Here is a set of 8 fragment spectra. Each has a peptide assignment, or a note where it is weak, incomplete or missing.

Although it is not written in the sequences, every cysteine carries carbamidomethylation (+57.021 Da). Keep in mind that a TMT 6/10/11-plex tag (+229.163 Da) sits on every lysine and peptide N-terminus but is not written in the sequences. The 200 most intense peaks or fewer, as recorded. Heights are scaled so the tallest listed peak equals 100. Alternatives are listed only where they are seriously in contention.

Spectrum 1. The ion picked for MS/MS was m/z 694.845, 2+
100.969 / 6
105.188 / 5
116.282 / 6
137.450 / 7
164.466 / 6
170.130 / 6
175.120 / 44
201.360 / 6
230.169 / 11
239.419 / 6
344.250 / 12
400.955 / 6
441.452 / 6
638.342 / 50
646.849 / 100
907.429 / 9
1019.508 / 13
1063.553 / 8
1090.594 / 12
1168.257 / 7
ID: not identified

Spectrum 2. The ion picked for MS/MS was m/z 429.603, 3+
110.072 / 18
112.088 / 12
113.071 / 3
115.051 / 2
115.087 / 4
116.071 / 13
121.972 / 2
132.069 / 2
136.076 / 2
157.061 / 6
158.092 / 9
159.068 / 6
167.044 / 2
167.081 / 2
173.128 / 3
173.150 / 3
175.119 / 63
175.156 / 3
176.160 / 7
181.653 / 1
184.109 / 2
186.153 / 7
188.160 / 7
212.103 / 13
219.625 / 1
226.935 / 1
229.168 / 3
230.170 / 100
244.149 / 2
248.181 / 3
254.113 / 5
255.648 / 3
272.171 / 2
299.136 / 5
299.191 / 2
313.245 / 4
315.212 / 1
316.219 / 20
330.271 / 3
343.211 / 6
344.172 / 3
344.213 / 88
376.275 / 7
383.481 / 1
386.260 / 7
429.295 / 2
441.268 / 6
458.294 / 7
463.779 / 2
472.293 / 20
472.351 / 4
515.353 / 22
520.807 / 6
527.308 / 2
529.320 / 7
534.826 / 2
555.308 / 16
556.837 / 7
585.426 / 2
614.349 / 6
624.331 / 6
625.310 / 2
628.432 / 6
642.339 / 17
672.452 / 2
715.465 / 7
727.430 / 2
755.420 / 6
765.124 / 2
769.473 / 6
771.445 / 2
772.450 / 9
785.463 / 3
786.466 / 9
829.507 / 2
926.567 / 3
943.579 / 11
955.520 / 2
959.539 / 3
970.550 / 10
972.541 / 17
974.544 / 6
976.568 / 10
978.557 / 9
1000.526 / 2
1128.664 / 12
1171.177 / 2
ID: NPNSLKR
Match confidence: 80%
Fragment assignments:
112.088	R-NH3 immonium
158.092	y1-NH3
175.119	y1
184.109	int PN-CO
212.103	int PN
230.170	cleaved tag
299.136	int PNS
316.219	a1
344.213	b1
441.268	b2
463.779	y6-NH3++
472.293	y6++
515.353	y2-NH3
527.308	a3
555.308	b3
556.837	b6++
614.349	a4
624.331	b4-H2O
625.310	b4-NH3
628.432	y3-NH3
642.339	b4
715.465	y4-NH3
727.430	a5
755.420	b5
769.473	int PNSLK
829.507	y5-NH3
926.567	y6-NH3
943.579	y6

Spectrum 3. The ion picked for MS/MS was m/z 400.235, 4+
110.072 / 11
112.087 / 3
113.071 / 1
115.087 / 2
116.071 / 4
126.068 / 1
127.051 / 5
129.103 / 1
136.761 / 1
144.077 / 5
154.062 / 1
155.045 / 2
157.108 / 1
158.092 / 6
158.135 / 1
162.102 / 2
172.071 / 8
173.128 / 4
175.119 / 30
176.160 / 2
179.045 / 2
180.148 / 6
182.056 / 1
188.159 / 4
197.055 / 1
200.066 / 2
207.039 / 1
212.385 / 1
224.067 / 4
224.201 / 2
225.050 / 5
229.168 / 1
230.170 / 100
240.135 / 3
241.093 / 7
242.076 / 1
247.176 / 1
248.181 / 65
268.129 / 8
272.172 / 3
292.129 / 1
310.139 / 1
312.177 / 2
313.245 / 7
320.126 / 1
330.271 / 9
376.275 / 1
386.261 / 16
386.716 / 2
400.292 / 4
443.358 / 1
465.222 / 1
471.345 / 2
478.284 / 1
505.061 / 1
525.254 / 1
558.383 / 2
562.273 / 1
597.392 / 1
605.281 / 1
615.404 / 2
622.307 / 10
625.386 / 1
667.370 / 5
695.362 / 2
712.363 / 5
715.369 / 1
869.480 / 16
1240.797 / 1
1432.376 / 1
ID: none found

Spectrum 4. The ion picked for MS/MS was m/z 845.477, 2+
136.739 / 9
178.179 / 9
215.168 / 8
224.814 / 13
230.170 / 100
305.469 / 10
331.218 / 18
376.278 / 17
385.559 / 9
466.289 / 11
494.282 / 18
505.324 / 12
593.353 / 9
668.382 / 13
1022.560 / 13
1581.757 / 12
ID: TYVNTTLYEK
Match confidence: 95%
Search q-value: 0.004
Residues whose order the peaks leave open: N4-L7
Fragment assignments:
230.170	cleaved tag
331.218	b1
376.278	y1
466.289	a2
494.282	b2
505.324	y2
593.353	b3
668.382	y3
1022.560	b7

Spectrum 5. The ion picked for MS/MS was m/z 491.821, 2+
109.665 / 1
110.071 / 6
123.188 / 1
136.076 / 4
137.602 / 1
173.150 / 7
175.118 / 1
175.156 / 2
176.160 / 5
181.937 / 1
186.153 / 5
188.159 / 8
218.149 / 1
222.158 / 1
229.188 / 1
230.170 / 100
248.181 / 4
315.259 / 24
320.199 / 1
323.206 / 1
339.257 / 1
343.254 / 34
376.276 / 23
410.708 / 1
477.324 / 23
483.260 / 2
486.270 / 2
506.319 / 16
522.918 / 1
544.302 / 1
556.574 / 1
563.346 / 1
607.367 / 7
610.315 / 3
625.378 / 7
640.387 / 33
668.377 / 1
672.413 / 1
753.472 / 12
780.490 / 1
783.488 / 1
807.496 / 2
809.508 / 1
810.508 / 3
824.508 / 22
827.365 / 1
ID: no confident match

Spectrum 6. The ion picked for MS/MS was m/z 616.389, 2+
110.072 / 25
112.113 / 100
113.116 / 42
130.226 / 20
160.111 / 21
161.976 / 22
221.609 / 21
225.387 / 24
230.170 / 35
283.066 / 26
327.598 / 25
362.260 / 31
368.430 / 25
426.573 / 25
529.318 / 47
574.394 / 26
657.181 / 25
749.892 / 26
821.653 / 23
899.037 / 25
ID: no peptide assigned

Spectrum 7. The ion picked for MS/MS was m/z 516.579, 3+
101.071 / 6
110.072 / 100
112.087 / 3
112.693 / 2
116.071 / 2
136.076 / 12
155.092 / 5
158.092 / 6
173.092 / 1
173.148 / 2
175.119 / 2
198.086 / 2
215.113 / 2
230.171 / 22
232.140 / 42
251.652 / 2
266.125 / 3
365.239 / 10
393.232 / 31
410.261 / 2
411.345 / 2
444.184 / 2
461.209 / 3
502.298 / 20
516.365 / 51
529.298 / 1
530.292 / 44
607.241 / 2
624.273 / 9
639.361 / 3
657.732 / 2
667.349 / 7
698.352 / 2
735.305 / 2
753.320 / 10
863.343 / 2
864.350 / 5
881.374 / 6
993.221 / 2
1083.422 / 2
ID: not identified

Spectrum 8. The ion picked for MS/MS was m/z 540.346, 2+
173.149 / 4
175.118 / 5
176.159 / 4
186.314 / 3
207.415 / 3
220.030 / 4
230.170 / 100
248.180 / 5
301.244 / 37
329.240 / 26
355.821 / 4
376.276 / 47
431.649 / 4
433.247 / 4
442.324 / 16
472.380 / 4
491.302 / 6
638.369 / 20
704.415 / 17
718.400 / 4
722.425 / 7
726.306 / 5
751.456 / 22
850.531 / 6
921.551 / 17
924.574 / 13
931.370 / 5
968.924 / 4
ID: no reliable match

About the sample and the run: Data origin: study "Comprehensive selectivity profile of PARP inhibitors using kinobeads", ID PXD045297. The sample was taken from Homo sapiens. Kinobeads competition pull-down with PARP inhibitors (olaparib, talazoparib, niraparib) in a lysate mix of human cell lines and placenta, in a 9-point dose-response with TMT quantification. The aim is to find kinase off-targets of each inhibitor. The digesting enzyme was trypsin.